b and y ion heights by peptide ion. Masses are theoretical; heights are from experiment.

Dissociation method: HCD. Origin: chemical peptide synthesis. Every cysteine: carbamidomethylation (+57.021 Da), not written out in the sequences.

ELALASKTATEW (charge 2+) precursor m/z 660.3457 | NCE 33
1115.594; 2.0 "b11"
1077.557; 19.0 "y10"
1006.520; 20.0 "y9"
986.552; 2.0 "b10"
893.436; 56.0 "y8"
885.504; 3.0 "b9"
822.399; 39.0 "y7"
814.467; 3.0 "b8"
735.367; 14.0 "y6"
713.419; 1.0 "b7"
607.272; 7.0 "y5"
585.324; 2.0 "b6"
506.225; 3.0 "y4"
498.292; 7.0 "b5"
435.187; 4.0 "y3"
427.255; 11.0 "b4"
357.213; 3.0 "b7++"
334.140; 7.0 "y2"
314.171; 92.0 "b3"
243.134; 100.0 "b2"
205.097; 70.0 "y1"

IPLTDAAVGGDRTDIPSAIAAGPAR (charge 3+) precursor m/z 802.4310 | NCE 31
1495.775; 2.3 "b15"
1382.691; 5.7 "b14"
1239.669; 2.3 "y13"
1146.601; 22.7 "y24++"
1138.621; 3.4 "y12"
1098.074; 56.8 "y23++"
1041.532; 100.0 "y22++"
1023.595; 20.5 "y11"
991.008; 42.0 "y21++"
933.495; 55.7 "y20++"
910.510; 33.0 "y10"
897.977; 37.5 "y19++"
862.458; 39.8 "y18++"
812.924; 53.4 "y17++"
784.413; 8.0 "y16++"
781.445; 1.1 "b8"
748.391; 2.3 "b15++"
726.426; 5.7 "y8"
698.389; 15.9 "y14++"
691.849; 9.1 "b14++"
682.377; 3.4 "b7"
655.389; 8.0 "y7"
611.340; 2.3 "b6"
542.305; 17.0 "y6"
540.303; 4.5 "b5"
471.267; 10.2 "y5"
455.759; 11.4 "y10++"
425.276; 4.5 "b4"
400.230; 8.0 "y4"
343.209; 2.3 "y3"
324.228; 6.8 "b3"
211.144; 60.2 "b2"
175.119; 6.8 "y1"

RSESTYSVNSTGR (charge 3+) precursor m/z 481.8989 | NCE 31
910.427; 6.0 "b8"
883.427; 4.0 "y8"
811.358; 27.0 "b7"
724.326; 25.0 "b6"
720.363; 26.0 "y7"
633.331; 19.0 "y6"
561.263; 48.0 "b5"
536.257; 2.0 "y10++"
534.263; 100.0 "y5"
460.215; 7.0 "b4"
420.220; 30.0 "y4"
406.183; 5.0 "b7++"
373.183; 4.0 "b3"
333.188; 16.0 "y3"
317.169; 1.0 "y6++"
267.635; 2.0 "y5++"
232.140; 4.0 "y2"
175.119; 5.0 "y1"

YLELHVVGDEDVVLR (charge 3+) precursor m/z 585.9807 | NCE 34
1270.595; 13.0 "b11"
1100.595; 51.0 "y10"
1001.526; 100.0 "y9"
902.458; 87.0 "y8"
845.436; 11.0 "y7"
796.936; 18.0 "y14++"
755.409; 12.0 "b6"
740.394; 19.0 "y13++"
730.409; 35.0 "y6"
656.340; 17.0 "b5"
619.330; 29.0 "y11++"
601.367; 54.0 "y5"
486.340; 47.0 "y4"
387.271; 70.0 "y3"
288.203; 28.0 "y2"
277.155; 31.0 "b2"
175.119; 49.0 "y1"